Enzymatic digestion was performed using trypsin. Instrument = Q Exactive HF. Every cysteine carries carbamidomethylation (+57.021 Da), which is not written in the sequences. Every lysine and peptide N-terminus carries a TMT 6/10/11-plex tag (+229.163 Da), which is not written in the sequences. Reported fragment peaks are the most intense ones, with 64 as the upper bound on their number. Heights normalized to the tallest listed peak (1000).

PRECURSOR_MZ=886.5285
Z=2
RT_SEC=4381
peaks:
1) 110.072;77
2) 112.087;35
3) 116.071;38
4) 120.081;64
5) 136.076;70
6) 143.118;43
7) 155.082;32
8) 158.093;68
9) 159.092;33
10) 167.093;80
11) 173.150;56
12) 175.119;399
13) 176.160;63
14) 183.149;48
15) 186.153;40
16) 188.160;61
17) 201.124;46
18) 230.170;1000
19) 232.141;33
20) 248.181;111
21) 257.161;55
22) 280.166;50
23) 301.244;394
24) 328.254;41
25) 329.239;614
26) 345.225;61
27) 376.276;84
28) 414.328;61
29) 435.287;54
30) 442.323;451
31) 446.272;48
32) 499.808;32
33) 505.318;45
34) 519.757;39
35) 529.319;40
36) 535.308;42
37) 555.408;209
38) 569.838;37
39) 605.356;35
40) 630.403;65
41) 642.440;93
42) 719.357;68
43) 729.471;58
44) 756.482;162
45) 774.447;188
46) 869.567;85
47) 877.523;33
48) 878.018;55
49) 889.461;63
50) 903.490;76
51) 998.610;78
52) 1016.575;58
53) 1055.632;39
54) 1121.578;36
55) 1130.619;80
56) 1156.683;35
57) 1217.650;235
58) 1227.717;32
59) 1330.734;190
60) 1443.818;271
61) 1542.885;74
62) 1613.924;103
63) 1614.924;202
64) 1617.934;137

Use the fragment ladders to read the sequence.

A neutral mass of 1771.042 Da follows from the precursor at m/z 886.5285 with charge 2+.

With water plus a proton (19.018) as the starting point, the y ladder from the C-terminus reads:
y1 175.119: +156.101 = R
y3 345.225: +170.106 = a mass that would fit A + V, or G + L/I
y4 446.272: +101.047 = T
y? 774.447: +328.175 = a stretch that the mass alone does not identify
y? 903.490: +129.043 = E
y? 1016.575: +113.085 = L/I
y? 1130.619: +114.044 = N
y? 1217.650: +87.031 = S
y? 1330.734: +113.084 = L/I
y? 1443.818: +113.084 = L/I
Step from the final y ion to the whole peptide (MH+): 328.23 = V with the terminal +229.16

b ions, from the N-terminus, starting at a proton (1.007):
b1 329.239: +328.232 = V with the terminal +229.16
b2 442.323: +113.084 = L/I
b3 555.408: +113.085 = L/I
b4 642.440: +87.032 = S
b5 756.482: +114.042 = N
b6 869.567: +113.085 = L/I
b7 998.610: +129.043 = E
b8 1055.632: +57.022 = G
b9 1156.683: +101.051 = T
b10 1227.717: +71.034 = A

From b 1227.717, y 446.272 and the neutral mass: 99.07 = V

Putting the steps together: VLLSNLEGTAVT<170.106>R. This is not a full sequence. Mass does not tell L from I, so L stands for either.

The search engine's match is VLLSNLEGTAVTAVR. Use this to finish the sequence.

170.106 Da is AV, whose residues add up to 170.106.
Calculated mass 1771.041 Da; observed 1771.042 Da.

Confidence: high
Annotation: immonium R-NH3 (112.09) | y1-NH3 (158.09) | y1 (175.12) | internal-LS (201.12) | tag ion (230.17) | y2-NH3 (257.16) | a1 (301.24) | b1 (329.24) | y3 (345.23) | a2 (414.33) | b2 (442.32) | y4 (446.27) | b3 (555.41) | b4 (642.44) | b5 (756.48) | y8 (774.45) | b6 (869.57) | precursor-H2O 2+ (877.52) | precursor-NH3 2+ (878.02) | y9 (903.49) | b7 (998.61) | y10 (1016.58) | b8 (1055.63) | y11 (1130.62) | b9 (1156.68) | y12 (1217.65) | b10 (1227.72) | y13 (1330.73) | y14 (1443.82)